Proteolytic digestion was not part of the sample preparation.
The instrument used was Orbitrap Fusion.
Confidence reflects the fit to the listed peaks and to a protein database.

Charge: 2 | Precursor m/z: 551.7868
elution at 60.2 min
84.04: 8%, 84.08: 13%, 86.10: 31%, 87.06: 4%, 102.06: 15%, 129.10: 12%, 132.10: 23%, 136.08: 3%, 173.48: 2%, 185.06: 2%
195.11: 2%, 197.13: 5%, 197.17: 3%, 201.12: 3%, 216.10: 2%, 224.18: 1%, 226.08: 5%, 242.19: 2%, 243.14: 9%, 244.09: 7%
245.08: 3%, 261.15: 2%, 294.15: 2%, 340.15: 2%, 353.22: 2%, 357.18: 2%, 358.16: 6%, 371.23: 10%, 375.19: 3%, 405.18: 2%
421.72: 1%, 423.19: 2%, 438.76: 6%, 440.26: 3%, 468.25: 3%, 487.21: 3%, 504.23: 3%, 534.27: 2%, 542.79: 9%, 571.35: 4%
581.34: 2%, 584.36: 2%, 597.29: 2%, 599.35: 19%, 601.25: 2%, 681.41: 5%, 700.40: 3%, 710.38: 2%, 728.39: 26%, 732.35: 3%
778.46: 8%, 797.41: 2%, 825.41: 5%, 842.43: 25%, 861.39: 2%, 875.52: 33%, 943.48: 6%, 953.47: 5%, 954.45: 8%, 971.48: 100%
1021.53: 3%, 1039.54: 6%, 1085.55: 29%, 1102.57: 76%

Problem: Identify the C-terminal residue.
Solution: Leucine or isoleucine [L/I].

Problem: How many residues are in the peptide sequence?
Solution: 9 residues in total.

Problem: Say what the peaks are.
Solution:
971.48,b8
1102.57,precursor
86.10,imm(L/I)
728.39,b6
842.43,b7
132.10,y1
599.35,b5
102.06,imm(E)
84.08,imm(K-NH3)
371.23,b3
243.14,y2-H2O
542.79,precursor-H2O(2+)
84.04,imm(E-H2O)
954.45,b8-NH3
244.09,internal EN
943.48,a8
358.16,y3-NH3
825.41,b7-NH3
226.08,internal EN-H2O
953.47,b8-H2O
87.06,imm(N)
571.35,a5
375.19,y3
700.40,a6
487.21,y4-NH3
504.23,y4
468.25,b4-H2O
245.08,internal ED
732.35,y6
581.34,b5-H2O
353.22,b3-H2O
261.15,y2
357.18,y3-H2O
216.10,internal EN-CO
710.38,b6-H2O
242.19,b2
861.39,y7
224.18,b2-H2O
421.72,b7(2+)

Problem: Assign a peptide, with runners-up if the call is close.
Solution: KIEDLENEI [99%]

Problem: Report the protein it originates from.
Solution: Centromere protein H (CENPH, Q9H3R5), residues 81 to 89.

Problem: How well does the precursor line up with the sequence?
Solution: Calculation gives m/z 551.7850, hence an error of +3.3 ppm.

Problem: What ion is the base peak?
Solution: m/z 971.48 is due to b8, that is, the first 8 residues (KIEDLENE), charge 1+.

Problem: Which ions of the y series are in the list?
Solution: y1, y2, y3, y4, y6 and y7.